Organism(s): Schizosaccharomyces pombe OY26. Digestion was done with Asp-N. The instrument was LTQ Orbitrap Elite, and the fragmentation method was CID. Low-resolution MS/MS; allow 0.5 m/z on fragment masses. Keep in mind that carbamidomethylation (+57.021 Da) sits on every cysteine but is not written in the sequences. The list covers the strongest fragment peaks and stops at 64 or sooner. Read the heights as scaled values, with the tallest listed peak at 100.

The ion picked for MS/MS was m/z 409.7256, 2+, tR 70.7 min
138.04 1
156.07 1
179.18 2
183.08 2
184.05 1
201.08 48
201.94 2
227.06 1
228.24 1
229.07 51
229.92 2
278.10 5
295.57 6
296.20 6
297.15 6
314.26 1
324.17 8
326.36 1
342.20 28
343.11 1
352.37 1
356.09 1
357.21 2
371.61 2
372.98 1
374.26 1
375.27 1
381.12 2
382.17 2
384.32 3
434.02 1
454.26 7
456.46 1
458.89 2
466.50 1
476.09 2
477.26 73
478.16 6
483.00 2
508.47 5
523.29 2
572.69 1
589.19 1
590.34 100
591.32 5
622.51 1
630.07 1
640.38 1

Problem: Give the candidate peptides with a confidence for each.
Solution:
1. DLLAKVC | secure

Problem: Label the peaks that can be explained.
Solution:
| m/z | ion |
|---|---|
| 179.18 | y1 |
| 278.10 | y2 |
| 477.26 | y4 |
| 590.34 | y5 |
| 295.57 | y5++ |
| 229.07 | b2 |
| 342.20 | b3 |
| 324.17 | b3-H2O |
| 523.29 | b5-H2O |
| 201.08 | a2 |
| 478.16 | y4 isotope |
| 591.32 | y5 isotope |

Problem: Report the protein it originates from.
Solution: L-2-aminoadipate reductase (lys1, P40976), residues 122 to 128.

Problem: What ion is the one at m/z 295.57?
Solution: Ion: y5++. m/z: 295.57. Corresponds to the last 5 residues (LAKVC), charge 2+.